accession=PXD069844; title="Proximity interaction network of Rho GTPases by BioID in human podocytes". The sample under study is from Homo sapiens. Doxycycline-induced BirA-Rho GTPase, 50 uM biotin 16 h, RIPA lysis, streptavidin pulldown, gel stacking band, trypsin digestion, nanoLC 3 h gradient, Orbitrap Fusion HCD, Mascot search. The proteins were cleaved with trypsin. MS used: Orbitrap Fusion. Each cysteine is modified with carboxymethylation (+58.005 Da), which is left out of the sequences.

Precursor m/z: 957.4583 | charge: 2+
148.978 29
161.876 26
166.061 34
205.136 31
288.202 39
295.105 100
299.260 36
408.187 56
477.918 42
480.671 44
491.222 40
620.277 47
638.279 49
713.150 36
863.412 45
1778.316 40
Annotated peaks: b1 = 166.061, b2 = 295.105, b3 = 408.187, b4-18 = 491.222, b5 = 638.279, y8 = 863.412
Top hit: (fo)-HELTEISNVDVETQSGK
Match confidence: tentative
Neutral mass: 1912.902 Da